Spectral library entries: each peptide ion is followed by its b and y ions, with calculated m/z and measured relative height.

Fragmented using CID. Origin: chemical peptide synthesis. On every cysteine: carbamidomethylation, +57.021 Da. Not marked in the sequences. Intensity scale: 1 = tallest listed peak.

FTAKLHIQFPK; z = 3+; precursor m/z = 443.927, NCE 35
(147.113 0.02) = y1+
(196.121 0.01) = y3++
(244.166 0.06) = y2+
(249.123 0.14) = b2+
(260.150 0.01) = y4++
(281.173 0.01) = b5++
(316.692 0.08) = y5++
(320.160 0.01) = b3+
(349.703 0.07) = b6++
(385.221 0.04) = y6++
(391.234 0.07) = y3+
(406.245 0.05) = b7++
(441.763 0.01) = y7++
(448.255 0.01) = b4+
(470.274 0.06) = b8++
(505.811 0.11) = y8++
(519.293 0.16) = y4+
(541.329 1.00) = y9++
(543.808 0.12) = b9++
(561.340 0.05) = b5+
(591.853 0.55) = y10++
(592.335 0.49) = b10++
(632.377 0.13) = y5+
(698.398 0.08) = b6+
(769.436 0.05) = y6+
(811.482 0.01) = b7+
(882.520 0.05) = y7+
(939.541 0.02) = b8+
(1010.615 0.01) = y8+
(1081.652 0.01) = y9+
(1086.609 0.01) = b9+

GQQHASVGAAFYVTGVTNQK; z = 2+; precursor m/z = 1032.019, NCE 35
(314.146 0.01) = b3+
(389.214 0.05) = y3+
(451.205 0.05) = b4+
(454.223 0.01) = b10++
(490.262 0.19) = y4+
(522.242 0.21) = b5+
(578.803 0.01) = y10++
(589.330 0.05) = y5+
(609.274 0.13) = b6+
(609.289 0.13) = b12++
(614.322 0.02) = y11++
(646.352 0.17) = y6+
(678.351 0.01) = y13++
(708.342 0.33) = b7+
(709.347 0.09) = b14++
(747.400 0.38) = y7+
(765.364 0.10) = b8+
(771.402 0.04) = y15++
(787.392 0.01) = b16++
(836.401 0.28) = b9+
(837.915 0.08) = b17++
(846.468 0.24) = y8+
(875.450 0.23) = y17++
(907.438 0.24) = b10+
(939.479 0.10) = y18++
(958.966 0.08) = b19++
(1003.508 0.06) = y19++
(1009.531 0.44) = y9+
(1054.506 0.17) = b11+
(1156.600 0.32) = y10+
(1217.570 0.28) = b12+
(1227.637 0.37) = y11+
(1298.674 0.22) = y12+
(1316.638 0.33) = b13+
(1355.695 1.00) = y13+
(1417.686 0.11) = b14+
(1454.764 0.23) = y14+
(1474.707 0.02) = b15+
(1541.796 0.47) = y15+
(1573.776 0.27) = b16+
(1612.833 0.22) = y16+
(1674.823 0.06) = b17+
(1749.892 0.05) = y17+
(1788.866 0.04) = b18+
(1877.950 0.01) = y18+
(1916.925 0.01) = b19+

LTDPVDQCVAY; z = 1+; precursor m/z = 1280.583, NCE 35
(427.219 0.02) = b4+
(512.217 0.01) = y4+
(526.287 0.03) = b5+
(640.276 0.09) = y5+
(641.314 0.04) = b6+
(755.303 0.03) = y6+
(769.373 0.21) = b7+
(854.371 0.01) = y7+
(929.403 0.26) = b8+
(951.424 0.42) = y8+
(1028.472 0.88) = b9+
(1066.451 0.10) = y9+
(1099.509 1.00) = b10+
(1167.499 0.01) = y10+

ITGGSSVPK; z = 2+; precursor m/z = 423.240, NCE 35
(147.113 0.01) = y1+
(215.139 0.32) = b2+
(244.166 0.08) = y2+
(259.153 0.01) = y5++
(272.160 0.01) = b3+
(316.174 0.01) = y7++
(329.182 0.01) = b4+
(343.234 0.01) = y3+
(366.698 0.03) = y8++
(416.214 0.01) = b5+
(430.266 0.02) = y4+
(503.246 0.01) = b6+
(517.298 0.01) = y5+
(574.320 0.03) = y6+
(602.314 0.05) = b7+
(631.341 1.00) = y7+
(699.367 0.01) = b8+
(732.389 0.19) = y8+

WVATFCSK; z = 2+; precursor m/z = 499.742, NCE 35
(147.113 0.01) = y1+
(234.145 0.01) = y2+
(271.126 0.01) = y4++
(286.155 0.32) = b2+
(321.649 0.01) = y5++
(357.168 0.05) = y6++
(357.192 0.05) = b3+
(394.175 0.02) = y3+
(406.702 0.01) = y7++
(458.240 0.02) = b4+
(541.244 0.04) = y4+
(605.308 0.01) = b5+
(642.292 0.10) = y5+
(713.329 1.00) = y6+
(765.339 0.01) = b6+
(812.397 0.04) = y7+
(852.371 0.01) = b7+

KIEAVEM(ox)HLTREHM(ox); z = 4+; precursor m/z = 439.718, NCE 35
(152.060 0.01) = y2++
(166.053 0.21) = y1+
(186.118 0.01) = b3++
(230.439 0.01) = y5+++
(242.186 0.04) = b2+
(271.171 0.01) = b5++
(303.112 0.02) = y2+
(313.820 0.10) = y7+++
(318.829 0.01) = b8+++
(335.692 0.02) = b6++
(345.155 0.06) = y5++
(362.832 0.90) = y8+++
(371.229 0.05) = b3+
(401.697 0.24) = y6++
(405.846 0.13) = y9+++
(409.210 0.02) = b7++
(442.240 0.02) = b11+++
(442.266 0.02) = b4+
(462.548 0.15) = y11+++
(470.227 0.36) = y7++
(477.739 0.03) = b8++
(485.254 0.06) = b12+++
(505.562 0.14) = y12+++
(534.281 0.03) = b9++
(541.334 0.17) = b5+
(543.257 0.45) = y13+++
(543.745 1.00) = y8++
(584.805 0.01) = b10++
(588.256 0.01) = y4+
(608.266 0.59) = y9++
(657.800 0.16) = y10++
(670.377 0.17) = b6+
(689.304 0.04) = y5+
(693.319 0.38) = y11++
(727.377 0.04) = b12++
(757.840 0.19) = y12++
(802.388 0.02) = y6+
(817.412 0.02) = b7+
(939.447 0.01) = y7+
(954.471 0.01) = b8+
(1086.482 0.01) = y8+

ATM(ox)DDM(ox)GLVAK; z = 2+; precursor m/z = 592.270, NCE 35
(173.092 0.01) = b2+
(218.150 0.14) = y2+
(244.166 0.18) = y5++
(317.218 0.19) = y3+
(320.127 0.03) = b3+
(375.197 0.01) = y7++
(430.302 0.04) = y4+
(432.710 0.01) = y8++
(435.154 0.03) = b4+
(487.324 0.06) = y5+
(506.228 1.00) = y9++
(550.181 0.08) = b5+
(556.752 0.12) = y10++
(634.359 0.10) = y6+
(697.217 0.02) = b6+
(749.386 0.08) = y7+
(754.238 0.01) = b7+
(864.413 0.32) = y8+
(867.322 0.11) = b8+
(966.391 0.16) = b9+
(1011.449 0.10) = y9+
(1037.428 0.10) = b10+